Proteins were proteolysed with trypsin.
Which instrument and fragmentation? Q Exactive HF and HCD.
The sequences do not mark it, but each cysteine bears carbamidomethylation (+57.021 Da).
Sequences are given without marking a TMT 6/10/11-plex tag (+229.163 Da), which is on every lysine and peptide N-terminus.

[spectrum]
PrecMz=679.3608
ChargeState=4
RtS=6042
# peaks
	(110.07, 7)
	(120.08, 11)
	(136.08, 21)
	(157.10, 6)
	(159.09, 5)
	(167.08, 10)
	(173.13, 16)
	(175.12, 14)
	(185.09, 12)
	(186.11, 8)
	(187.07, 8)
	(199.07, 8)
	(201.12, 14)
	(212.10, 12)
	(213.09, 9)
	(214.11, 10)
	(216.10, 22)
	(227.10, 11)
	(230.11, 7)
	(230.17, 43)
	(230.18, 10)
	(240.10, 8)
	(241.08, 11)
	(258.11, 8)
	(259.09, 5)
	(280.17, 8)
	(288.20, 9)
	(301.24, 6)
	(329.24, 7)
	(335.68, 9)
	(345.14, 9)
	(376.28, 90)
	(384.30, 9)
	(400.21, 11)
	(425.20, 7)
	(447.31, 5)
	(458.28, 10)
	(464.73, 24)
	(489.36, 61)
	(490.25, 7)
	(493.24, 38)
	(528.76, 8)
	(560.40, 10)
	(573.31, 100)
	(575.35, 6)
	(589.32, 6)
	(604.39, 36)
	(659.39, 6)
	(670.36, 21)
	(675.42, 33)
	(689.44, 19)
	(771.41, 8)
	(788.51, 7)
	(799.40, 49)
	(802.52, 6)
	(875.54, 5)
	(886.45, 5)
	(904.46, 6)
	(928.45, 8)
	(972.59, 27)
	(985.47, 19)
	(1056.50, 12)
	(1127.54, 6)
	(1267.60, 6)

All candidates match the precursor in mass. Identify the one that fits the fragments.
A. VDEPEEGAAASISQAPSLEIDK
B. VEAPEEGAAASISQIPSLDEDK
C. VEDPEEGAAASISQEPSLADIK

C, namely VEDPEEGAAASISQEPSLADIK. Compare the matched b and y ions: 10 for A, 4 for B and 16 for C.

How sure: 99%
Fragment assignments: y1 +K at 376.28; y2 +I at 489.36; y3 +D at 604.39; y4 +A at 675.42; y5 +L at 788.51; y6 +S at 875.54; y7 +P at 972.59; b1 +V at 329.24; b2 +E at 458.28; b3 +D at 573.31; b4 +P at 670.36; b5 +E at 799.40; b6 +E at 928.45; b7 +G at 985.47; b8 +A at 1056.50; b9 +A at 1127.54; b11-H2O at 1267.60; a1 at 301.24; a5 at 771.41; internal PS-CO at 157.10; internal PS-H2O at 167.08; internal SI-CO at 173.13; internal PS at 185.09; internal EG at 187.07; internal SI at 201.12; internal AAS-H2O at 212.10; internal DP at 213.09; internal SQ at 216.10; internal PE at 227.10; internal AAS at 230.11; internal QE-H2O at 240.10; internal EE-H2O at 241.08; internal QE at 258.11; internal EE at 259.09; internal SQE at 345.14; cleaved tag at 230.17